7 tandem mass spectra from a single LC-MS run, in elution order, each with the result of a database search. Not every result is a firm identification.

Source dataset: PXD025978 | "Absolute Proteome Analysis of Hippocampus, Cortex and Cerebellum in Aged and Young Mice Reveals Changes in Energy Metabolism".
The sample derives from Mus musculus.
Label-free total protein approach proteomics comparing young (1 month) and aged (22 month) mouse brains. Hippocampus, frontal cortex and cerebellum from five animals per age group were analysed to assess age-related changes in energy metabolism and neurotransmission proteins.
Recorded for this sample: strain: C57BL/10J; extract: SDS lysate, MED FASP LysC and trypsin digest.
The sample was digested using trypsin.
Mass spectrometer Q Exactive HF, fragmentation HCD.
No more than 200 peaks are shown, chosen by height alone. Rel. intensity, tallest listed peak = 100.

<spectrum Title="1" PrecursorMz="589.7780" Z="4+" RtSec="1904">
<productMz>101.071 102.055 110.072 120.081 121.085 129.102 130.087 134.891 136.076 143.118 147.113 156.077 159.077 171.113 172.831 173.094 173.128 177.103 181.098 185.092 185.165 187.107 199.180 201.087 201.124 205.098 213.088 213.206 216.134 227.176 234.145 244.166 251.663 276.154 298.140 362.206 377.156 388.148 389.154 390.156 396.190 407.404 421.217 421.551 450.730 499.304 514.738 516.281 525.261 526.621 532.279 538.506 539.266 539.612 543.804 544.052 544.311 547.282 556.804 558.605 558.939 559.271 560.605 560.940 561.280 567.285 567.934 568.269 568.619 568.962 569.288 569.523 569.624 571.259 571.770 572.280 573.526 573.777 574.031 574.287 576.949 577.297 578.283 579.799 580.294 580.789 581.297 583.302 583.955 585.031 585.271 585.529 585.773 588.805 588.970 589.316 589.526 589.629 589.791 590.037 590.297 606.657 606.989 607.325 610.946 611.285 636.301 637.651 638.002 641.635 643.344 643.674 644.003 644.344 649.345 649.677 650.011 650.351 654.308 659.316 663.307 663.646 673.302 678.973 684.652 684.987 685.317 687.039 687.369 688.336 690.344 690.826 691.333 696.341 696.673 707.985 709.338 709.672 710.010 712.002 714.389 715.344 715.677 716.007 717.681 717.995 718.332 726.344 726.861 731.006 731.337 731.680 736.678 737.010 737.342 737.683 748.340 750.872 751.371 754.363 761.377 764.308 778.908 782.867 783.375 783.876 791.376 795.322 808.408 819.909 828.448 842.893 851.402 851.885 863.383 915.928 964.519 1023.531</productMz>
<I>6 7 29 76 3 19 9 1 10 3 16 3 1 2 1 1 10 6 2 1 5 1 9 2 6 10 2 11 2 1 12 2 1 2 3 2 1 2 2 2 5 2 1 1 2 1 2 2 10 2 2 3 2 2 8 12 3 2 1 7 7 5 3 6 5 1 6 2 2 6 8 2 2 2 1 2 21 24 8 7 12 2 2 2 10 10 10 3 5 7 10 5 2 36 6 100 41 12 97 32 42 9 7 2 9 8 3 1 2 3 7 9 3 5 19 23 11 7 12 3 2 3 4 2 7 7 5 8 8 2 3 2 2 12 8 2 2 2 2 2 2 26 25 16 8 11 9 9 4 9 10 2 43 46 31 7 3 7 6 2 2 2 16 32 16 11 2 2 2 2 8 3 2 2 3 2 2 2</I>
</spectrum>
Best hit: FGVEQDRM[+15.9949]DRSAVGHEYQSK with an M+1 precursor
Estimated confidence: 99%
Mods: oxidation on M8
Elemental formula: C98H151N31O35S
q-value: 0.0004
Order taken from the database: Q5-D6, R7-D9, R10-V13
Identified fragments:
mz,ion
101.07,immonium Q
102.06,immonium E
110.07,immonium H
120.08,immonium F
121.09,immonium F M+1
129.10,y1-H2O
130.09,y1-NH3
136.08,immonium Y
143.12,int. AV-CO
147.11,y1
159.08,int. SA
171.11,int. AV
173.09,y3-NH3++
177.10,a2
205.10,b2
216.13,y2-H2O
234.15,y2
362.21,y3
396.19,y6++
421.22,y11+++
421.55,y11+++ M+1
525.26,y4
538.51,y18++++
560.61,y14+++
560.94,y14+++ M+1
567.93,b15+++
568.27,b15+++ M+1
573.53,precursor-CH4SO++++
573.78,precursor-CH4SO++++ M+1
574.03,precursor-CH4SO++++ M+2
574.29,precursor-CH4SO++++ M+3
585.03,precursor-H2O++++
585.27,precursor-NH3++++
589.53,precursor++++
610.95,b16+++
611.29,b16+++ M+1
636.30,y5-H2O
641.64,y16+++
654.31,y5
684.65,y17+++
684.99,y17+++ M+1
685.32,y17+++ M+2
707.99,b18+++
717.68,y18+++
736.68,y19+++
737.01,y19+++ M+1
737.34,y19+++ M+2
737.68,y19+++ M+3
754.36,b13++
782.87,b14++
783.38,b14++ M+1
783.88,b14++ M+2
791.38,y6
842.89,b15-NH3++
851.40,b15++
915.93,b16++

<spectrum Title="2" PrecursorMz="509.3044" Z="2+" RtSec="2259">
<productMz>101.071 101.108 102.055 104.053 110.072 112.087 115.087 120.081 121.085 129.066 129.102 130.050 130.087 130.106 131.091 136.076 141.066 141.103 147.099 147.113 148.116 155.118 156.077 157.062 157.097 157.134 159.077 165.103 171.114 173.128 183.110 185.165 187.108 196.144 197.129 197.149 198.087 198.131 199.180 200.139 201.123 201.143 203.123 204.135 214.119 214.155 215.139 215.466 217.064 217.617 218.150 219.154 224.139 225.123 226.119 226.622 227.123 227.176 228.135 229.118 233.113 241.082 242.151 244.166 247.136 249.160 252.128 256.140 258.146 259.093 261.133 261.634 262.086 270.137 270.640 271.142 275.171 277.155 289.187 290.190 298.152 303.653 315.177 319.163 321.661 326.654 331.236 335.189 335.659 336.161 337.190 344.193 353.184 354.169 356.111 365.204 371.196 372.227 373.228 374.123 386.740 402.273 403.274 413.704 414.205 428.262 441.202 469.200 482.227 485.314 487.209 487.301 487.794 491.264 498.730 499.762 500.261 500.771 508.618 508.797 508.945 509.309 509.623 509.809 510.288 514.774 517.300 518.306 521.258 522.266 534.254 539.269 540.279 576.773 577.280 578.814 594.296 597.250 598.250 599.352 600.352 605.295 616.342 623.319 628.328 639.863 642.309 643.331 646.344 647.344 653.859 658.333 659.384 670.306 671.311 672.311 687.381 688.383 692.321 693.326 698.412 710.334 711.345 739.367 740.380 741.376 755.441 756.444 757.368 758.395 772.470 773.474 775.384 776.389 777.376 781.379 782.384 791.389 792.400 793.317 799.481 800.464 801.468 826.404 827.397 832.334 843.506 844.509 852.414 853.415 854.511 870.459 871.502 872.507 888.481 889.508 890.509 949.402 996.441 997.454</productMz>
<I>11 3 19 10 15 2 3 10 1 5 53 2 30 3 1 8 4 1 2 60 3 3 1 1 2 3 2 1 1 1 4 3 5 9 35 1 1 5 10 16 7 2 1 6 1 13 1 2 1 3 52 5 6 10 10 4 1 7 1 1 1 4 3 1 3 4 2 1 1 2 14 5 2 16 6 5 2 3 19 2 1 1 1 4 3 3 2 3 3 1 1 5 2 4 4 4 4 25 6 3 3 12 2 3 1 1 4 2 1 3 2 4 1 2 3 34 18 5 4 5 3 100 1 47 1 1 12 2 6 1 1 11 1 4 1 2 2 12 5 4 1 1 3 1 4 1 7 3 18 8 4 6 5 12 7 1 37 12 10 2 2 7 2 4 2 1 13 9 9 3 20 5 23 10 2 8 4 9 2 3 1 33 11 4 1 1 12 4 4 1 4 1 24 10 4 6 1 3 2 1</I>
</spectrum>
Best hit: TGRLTSAIAK
Estimated confidence: 45%
Identified fragments:
mz,ion
101.11,immonium K
112.09,immonium R-NH3
129.10,y1-H2O
130.09,y1-NH3
130.11,y1-H2O M+1
131.09,y1-NH3 M+1
141.07,b2-H2O
147.11,y1
148.12,y1 M+1
159.08,b2
200.14,y2-H2O
201.12,y2-NH3
201.14,y2-H2O M+1
218.15,y2
219.15,y2 M+1
298.15,b3-NH3
315.18,b3
331.24,y3
335.19,b7-H2O++
344.19,b7++
402.27,y4
403.27,y4 M+1
428.26,b4
509.31,precursor++
509.81,precursor++ M+1
616.34,b6
659.38,a7
687.38,b7
688.38,b7 M+1
772.47,a8
773.47,a8 M+1
800.46,b8
801.47,b8 M+1
843.51,a9
844.51,a9 M+1
871.50,b9
872.51,b9 M+1

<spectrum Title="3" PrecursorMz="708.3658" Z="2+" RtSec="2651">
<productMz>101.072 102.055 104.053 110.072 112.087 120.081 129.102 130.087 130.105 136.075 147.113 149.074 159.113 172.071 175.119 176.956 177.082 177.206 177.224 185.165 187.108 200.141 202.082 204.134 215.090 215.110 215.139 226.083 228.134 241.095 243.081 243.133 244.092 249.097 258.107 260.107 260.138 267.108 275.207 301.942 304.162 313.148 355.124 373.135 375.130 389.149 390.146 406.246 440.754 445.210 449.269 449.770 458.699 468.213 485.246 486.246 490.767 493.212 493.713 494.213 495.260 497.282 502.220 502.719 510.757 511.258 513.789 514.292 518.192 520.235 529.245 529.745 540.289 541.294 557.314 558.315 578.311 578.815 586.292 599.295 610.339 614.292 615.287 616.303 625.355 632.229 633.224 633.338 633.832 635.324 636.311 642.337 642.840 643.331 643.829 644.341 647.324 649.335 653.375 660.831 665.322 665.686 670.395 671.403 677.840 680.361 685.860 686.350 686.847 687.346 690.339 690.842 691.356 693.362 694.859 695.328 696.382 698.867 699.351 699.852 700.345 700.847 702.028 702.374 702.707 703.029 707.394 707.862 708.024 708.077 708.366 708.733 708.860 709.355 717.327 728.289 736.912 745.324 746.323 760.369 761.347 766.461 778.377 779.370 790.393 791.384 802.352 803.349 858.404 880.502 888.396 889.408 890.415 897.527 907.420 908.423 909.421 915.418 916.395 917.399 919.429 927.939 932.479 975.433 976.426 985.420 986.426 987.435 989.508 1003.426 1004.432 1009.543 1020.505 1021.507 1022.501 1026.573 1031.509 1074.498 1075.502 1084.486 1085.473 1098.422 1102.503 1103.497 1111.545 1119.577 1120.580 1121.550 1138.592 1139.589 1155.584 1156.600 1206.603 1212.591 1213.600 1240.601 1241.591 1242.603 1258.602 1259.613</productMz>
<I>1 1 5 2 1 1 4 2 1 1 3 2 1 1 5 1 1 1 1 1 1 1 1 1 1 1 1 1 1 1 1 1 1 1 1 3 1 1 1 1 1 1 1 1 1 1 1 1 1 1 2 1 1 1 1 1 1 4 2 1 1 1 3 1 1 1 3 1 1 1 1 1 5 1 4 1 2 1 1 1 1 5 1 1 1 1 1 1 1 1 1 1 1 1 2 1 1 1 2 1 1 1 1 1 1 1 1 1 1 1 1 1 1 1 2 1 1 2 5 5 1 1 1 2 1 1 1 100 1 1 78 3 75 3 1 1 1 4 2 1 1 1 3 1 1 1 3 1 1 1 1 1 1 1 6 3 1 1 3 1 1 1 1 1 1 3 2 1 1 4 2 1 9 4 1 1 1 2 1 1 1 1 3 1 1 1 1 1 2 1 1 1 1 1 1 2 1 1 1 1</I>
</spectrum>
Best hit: MQEENIIPRER with an M+1 precursor
Estimated confidence: 99%
Mods: none
Elemental formula: C58H99N19O20S
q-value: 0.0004
Order taken from the database: P8-R9
Identified fragments:
mz,ion
101.07,immonium Q
102.06,immonium E
104.05,immonium M
112.09,immonium R-NH3
175.12,y1
243.08,b2-NH3
260.11,b2
304.16,y2
355.12,int. EEN-H2O
373.14,int. EEN
389.15,b3
440.75,y7-NH3++
449.27,y7++
449.77,y7++ M+1
513.79,y8++
514.29,y8++ M+1
518.19,b4
540.29,y4-NH3
541.29,y4-NH3 M+1
557.31,y4
558.32,y4 M+1
578.31,y9++
578.82,y9++ M+1
632.23,b5
633.34,y10-H2O++
633.83,y10-NH3++
642.34,y10++
642.84,y10++ M+1
653.38,y5-NH3
670.40,y5
671.40,y5 M+1
698.87,precursor-H2O++
699.35,precursor-NH3++
699.85,precursor-NH3++ M+1
707.86,precursor++
708.37,precursor++ M+1
717.33,a6
728.29,b6-NH3
745.32,b6
746.32,b6 M+1
766.46,y6-NH3
858.40,b7
880.50,y7-NH3
897.53,y7
1009.54,y8-NH3
1026.57,y8
1111.55,b9
1138.59,y9-NH3
1139.59,y9-NH3 M+1
1240.60,b10

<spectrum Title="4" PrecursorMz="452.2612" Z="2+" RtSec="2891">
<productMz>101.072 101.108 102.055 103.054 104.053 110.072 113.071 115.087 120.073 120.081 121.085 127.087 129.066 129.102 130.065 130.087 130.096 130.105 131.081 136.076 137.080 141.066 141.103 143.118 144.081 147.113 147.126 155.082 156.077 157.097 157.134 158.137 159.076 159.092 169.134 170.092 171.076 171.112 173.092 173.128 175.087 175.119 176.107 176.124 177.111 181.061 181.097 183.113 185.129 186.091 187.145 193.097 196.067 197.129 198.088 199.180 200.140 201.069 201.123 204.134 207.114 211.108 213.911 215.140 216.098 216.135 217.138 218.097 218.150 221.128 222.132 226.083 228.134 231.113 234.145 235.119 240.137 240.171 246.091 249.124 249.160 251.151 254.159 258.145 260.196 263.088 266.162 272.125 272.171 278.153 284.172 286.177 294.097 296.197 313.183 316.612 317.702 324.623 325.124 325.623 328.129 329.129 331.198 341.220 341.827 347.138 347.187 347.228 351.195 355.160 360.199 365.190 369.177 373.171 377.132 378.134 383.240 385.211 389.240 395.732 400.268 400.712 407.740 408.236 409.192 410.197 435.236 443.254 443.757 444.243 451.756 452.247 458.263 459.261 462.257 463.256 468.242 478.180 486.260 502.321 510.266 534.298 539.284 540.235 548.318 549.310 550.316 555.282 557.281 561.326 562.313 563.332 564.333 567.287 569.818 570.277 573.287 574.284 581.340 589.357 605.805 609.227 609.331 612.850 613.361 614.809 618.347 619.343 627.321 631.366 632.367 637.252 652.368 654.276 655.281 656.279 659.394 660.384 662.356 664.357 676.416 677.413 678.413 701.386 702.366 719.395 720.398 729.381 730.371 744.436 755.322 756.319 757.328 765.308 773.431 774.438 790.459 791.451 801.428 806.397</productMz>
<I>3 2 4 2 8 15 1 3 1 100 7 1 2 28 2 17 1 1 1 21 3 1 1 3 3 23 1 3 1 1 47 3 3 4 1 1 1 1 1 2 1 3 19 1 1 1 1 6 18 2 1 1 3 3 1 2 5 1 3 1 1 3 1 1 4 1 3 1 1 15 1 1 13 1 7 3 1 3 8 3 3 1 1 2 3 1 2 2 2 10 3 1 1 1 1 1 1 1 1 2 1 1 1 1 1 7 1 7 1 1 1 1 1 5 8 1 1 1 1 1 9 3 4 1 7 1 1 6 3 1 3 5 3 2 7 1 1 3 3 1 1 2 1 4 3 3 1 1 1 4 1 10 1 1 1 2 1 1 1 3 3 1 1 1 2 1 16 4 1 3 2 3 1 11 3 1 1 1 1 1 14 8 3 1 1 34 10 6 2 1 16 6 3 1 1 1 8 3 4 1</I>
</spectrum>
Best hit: ALTGVDLSK
Estimated confidence: 99%
Mods: none
Elemental formula: C39H70N10O14
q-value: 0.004
Order taken from the database: A1-L2
Identified fragments:
mz,ion
101.11,immonium K
129.10,y1-H2O
130.09,y1-NH3
147.11,y1
157.13,a2
158.14,a2 M+1
185.13,b2
216.14,y2-H2O
234.15,y2
258.15,int. TGV
272.13,int. GVD
286.18,b3
347.23,y3
351.20,y7-H2O++
360.20,y7++
373.17,int. TGVD
385.21,int. GVDL
407.74,y8-H2O++
443.25,precursor-H2O++
443.76,precursor-H2O++ M+1
444.24,y4-H2O
462.26,y4
463.26,y4 M+1
539.28,b6-H2O
561.33,y5
618.35,y6
652.37,b7-H2O
701.39,y7-H2O
702.37,y7-NH3
719.40,y7
720.40,y7 M+1

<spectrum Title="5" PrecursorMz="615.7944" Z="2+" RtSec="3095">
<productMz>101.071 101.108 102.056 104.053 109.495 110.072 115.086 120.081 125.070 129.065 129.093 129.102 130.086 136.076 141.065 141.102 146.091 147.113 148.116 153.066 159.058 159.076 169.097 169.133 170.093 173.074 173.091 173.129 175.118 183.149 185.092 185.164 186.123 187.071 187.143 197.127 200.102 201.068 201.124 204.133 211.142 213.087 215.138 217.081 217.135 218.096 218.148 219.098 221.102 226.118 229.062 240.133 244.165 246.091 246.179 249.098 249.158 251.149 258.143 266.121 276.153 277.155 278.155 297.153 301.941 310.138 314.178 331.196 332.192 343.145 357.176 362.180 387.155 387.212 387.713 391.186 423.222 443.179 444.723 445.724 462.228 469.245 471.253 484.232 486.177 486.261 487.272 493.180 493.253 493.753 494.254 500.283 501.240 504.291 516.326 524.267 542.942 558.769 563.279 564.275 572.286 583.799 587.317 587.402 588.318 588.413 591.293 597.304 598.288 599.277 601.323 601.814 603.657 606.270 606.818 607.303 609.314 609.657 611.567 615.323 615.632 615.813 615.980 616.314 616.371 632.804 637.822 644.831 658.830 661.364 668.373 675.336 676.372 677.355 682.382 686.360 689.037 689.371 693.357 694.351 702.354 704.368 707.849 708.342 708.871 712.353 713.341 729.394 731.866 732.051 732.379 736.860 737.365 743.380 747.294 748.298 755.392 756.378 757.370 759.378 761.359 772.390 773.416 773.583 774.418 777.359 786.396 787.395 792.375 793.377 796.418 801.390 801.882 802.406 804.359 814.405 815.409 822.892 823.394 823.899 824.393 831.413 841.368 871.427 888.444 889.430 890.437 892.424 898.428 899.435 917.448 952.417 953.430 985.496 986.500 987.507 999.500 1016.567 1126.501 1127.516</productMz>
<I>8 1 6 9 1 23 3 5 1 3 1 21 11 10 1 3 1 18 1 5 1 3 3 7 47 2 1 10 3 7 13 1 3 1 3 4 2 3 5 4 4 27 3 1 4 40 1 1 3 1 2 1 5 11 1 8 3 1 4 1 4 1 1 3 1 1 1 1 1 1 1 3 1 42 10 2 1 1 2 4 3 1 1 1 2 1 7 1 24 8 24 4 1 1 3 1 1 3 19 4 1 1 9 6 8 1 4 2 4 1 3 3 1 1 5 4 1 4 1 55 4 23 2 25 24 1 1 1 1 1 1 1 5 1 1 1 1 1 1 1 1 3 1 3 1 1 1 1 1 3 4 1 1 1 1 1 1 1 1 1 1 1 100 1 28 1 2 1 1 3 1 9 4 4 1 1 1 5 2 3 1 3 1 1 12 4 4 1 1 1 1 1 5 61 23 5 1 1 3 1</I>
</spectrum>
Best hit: NMPDPITARES
Estimated confidence: 99%
Mods: none
Elemental formula: C50H83N15O19S
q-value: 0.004
Order taken from the database: A8-S11
Identified fragments:
mz,ion
102.06,immonium E
104.05,immonium M
173.09,int. TA
183.15,int. PI-CO
185.09,int. PD-CO
187.14,int. IT-CO
197.13,int. IT-H2O
211.14,int. PI
213.09,int. PD
215.14,int. IT
217.08,y2-H2O
218.10,a2
219.10,a2 M+1
229.06,b2-NH3
246.09,b2
310.14,int. PDP
343.15,b3
387.21,y7++
387.71,y7++ M+1
423.22,int. PDPI
444.72,y8++
462.23,y4
493.25,y9++
493.75,y9++ M+1
558.77,y10++
563.28,y5
668.37,int. PITARE
676.37,y6
773.42,y7
774.42,y7 M+1
888.44,y8
985.50,y9
986.50,y9 M+1
987.51,y9 M+2

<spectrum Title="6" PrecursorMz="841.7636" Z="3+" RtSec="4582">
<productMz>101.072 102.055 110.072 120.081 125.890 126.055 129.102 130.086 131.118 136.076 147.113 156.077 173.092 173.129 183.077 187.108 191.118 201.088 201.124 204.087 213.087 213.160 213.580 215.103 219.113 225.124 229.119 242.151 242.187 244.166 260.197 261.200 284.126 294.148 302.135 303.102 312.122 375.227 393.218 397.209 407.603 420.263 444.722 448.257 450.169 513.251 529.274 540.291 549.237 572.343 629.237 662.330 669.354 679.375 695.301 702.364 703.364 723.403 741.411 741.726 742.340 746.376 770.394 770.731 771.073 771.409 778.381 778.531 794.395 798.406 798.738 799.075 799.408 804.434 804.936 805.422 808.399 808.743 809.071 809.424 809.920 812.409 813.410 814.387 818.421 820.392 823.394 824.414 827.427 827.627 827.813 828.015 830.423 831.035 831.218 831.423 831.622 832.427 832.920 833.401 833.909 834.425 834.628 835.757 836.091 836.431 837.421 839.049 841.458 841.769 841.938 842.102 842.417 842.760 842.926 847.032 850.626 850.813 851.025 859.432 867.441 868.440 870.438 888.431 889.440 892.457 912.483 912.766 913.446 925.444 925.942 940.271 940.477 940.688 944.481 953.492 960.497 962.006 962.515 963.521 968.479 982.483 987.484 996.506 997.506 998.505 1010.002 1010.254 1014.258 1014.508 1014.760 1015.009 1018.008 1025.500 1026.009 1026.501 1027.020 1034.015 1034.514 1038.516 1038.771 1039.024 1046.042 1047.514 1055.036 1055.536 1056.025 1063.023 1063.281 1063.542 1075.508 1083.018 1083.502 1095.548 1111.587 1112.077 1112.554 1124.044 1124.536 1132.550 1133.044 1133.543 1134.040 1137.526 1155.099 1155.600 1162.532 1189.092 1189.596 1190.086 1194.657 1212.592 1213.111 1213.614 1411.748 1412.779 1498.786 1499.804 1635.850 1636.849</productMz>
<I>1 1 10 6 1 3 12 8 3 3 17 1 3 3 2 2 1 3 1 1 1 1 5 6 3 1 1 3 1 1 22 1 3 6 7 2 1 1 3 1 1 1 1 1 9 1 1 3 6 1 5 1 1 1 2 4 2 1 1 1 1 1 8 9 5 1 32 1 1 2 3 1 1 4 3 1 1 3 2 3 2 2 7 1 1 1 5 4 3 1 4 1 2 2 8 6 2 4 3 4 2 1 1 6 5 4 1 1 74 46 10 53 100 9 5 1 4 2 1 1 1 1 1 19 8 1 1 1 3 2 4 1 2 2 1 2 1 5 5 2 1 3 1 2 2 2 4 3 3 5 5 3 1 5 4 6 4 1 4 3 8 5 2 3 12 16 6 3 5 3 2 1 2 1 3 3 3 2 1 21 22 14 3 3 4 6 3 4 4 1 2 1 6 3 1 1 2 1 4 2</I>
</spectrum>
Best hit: VN[+0.9840]SLGETAQRLIQSHPESAEDLK
Estimated confidence: 90%
Mods: deamidation on N2
Elemental formula: C106H175N31O40
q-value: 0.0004
Order taken from the database: G5-E6, T7-R10, L11-Q13, P16-E17, S18-E20
Identified fragments:
mz,ion
101.07,immonium Q
102.06,immonium E
110.07,immonium H
129.10,y1-H2O
130.09,y1-NH3
147.11,y1
187.11,a2
215.10,b2
242.19,y2-H2O
260.20,y2
261.20,y2 M+1
284.13,b3-H2O
302.14,b3
375.23,y3
397.21,b4-H2O
444.72,y8++
513.25,y9++
529.27,b10++
662.33,y6
770.39,y21+++
770.73,y21+++ M+1
808.74,y22+++
809.07,y22+++ M+1
809.42,b15-H2O++
809.92,b15-H2O++ M+1
818.42,b15++
835.76,precursor-H2O+++
836.09,precursor-H2O+++ M+1
836.43,precursor-H2O+++ M+2
841.77,precursor+++
842.10,precursor+++ M+1
867.44,y15-NH3++
870.44,y8-H2O
888.43,y8
889.44,y8 M+1
953.49,y17-NH3++
962.01,y17++
962.52,y17++ M+1
1018.01,y18-NH3++
1025.50,y9
1026.50,y9 M+1
1046.04,y19-H2O++
1055.04,y19++
1055.54,y19++ M+1
1111.59,y20++
1124.04,b21-NH3++
1124.54,b21-NH3++ M+1
1132.55,b21++
1133.04,b21++ M+1
1133.54,b21++ M+2
1134.04,b21++ M+3
1155.10,y21++
1155.60,y21++ M+1
1189.09,b22++
1189.60,b22++ M+1
1212.59,y22++
1411.75,b13
1498.79,b14
1635.85,b15
1636.85,b15 M+1

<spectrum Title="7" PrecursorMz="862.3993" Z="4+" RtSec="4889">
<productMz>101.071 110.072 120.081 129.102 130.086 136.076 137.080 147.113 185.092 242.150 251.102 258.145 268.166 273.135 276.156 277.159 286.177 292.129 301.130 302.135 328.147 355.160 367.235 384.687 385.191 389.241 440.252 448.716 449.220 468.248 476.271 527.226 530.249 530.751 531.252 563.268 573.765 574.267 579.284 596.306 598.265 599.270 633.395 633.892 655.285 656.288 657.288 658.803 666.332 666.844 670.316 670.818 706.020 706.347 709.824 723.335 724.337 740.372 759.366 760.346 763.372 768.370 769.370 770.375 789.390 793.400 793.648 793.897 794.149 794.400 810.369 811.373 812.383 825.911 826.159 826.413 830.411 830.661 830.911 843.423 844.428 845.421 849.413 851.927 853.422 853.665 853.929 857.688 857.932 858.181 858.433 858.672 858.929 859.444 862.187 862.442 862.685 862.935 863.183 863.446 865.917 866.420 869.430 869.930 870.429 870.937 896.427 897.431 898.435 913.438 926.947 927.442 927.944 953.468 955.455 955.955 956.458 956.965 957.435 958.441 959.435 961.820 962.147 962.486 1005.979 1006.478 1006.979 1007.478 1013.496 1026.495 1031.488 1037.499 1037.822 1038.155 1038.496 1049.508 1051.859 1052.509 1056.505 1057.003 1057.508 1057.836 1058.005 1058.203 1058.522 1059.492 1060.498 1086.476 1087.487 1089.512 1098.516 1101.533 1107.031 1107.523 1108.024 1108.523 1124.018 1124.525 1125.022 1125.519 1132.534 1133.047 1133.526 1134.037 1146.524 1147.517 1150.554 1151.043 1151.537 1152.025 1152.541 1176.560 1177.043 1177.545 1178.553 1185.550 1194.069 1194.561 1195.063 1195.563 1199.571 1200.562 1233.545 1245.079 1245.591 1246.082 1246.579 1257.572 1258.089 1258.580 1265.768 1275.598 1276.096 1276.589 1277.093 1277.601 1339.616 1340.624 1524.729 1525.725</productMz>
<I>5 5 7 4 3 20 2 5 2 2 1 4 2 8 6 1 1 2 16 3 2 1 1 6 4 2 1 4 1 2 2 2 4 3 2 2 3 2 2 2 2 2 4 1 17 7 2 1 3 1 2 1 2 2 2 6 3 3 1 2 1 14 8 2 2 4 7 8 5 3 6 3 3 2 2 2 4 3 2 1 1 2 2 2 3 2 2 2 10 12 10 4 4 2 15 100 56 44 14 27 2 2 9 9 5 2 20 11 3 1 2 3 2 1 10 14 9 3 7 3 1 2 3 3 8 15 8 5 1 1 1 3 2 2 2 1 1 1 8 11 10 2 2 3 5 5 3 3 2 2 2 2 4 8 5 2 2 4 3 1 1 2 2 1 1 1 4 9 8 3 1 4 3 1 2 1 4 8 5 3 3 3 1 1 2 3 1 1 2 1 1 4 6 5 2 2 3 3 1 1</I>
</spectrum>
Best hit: HYPEAGIQYSSTTTGDGRPLDIEFSGSCSLEK with an M+1 precursor
Estimated confidence: 90%
Mods: none
Elemental formula: C148H225N39O54S
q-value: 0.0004
Order taken from the database: H1-Y2, P3-E4, G17-R18, P19-D21
Identified fragments:
mz,ion
101.07,immonium Q
110.07,immonium H
120.08,immonium F
129.10,y1-H2O
130.09,y1-NH3
136.08,immonium Y
137.08,immonium Y M+1
147.11,y1
242.15,int. IQ
251.10,int. YS
258.15,y2-H2O
273.14,a2
276.16,y2
277.16,y2 M+1
292.13,int. QY
301.13,b2
302.14,b2 M+1
328.15,b6++
355.16,int. PEAG
384.69,b7++
385.19,b7++ M+1
389.24,y3
448.72,b8++
449.22,b8++ M+1
468.25,int. PEAGI
476.27,y4
527.23,b4
530.25,b9++
530.75,b9++ M+1
531.25,b9++ M+2
573.77,b10++
574.27,b10++ M+1
579.28,y5
596.31,int. PEAGIQ
598.27,b5
599.27,b5 M+1
655.29,b6
656.29,b6 M+1
657.29,b6 M+2
658.80,b12-H2O++
709.82,b13-NH3++
723.34,y7
724.34,y7 M+1
740.37,a7
760.35,b14-NH3++
768.37,b7
769.37,b7 M+1
770.38,b7 M+2
810.37,y8
811.37,y8 M+1
812.38,y8 M+2
869.43,y16++
869.93,y16++ M+1
870.43,y16++ M+2
870.94,y16++ M+3
896.43,b8
897.43,b8 M+1
898.44,b8 M+2
926.95,y17++
927.44,b26+++
955.46,y18++
955.96,y18++ M+1
956.46,y18++ M+2
956.97,y18++ M+3
957.44,y9
958.44,y9 M+1
959.44,y9 M+2
1005.98,y19++
1006.48,y19++ M+1
1006.98,y19++ M+2
1007.48,y19++ M+3
1056.51,y20++
1057.00,y20++ M+1
1057.51,y20++ M+2
1058.01,y20++ M+3
1059.49,b9
1060.50,b9 M+1
1086.48,y10
1087.49,y10 M+1
1098.52,y21-NH3++
1107.03,y21++
1107.52,y21++ M+1
1108.02,y21++ M+2
1108.52,y21++ M+3
1124.02,b21++
1124.53,b21++ M+1
1125.02,b21++ M+2
1125.52,b21++ M+3
1146.52,b10
1150.55,y22++
1185.55,y23-NH3++
1194.07,y23++
1194.56,y23++ M+1
1195.06,y23++ M+2
1195.56,y23++ M+3
1199.57,y11
1233.55,b11
1245.08,b23++
1245.59,b23++ M+1
1246.08,b23++ M+2
1246.58,b23++ M+3
1275.60,y24++
1276.10,y24++ M+1
1276.59,y24++ M+2
1277.09,y24++ M+3
1339.62,y25++
1524.73,y14
1525.73,y14 M+1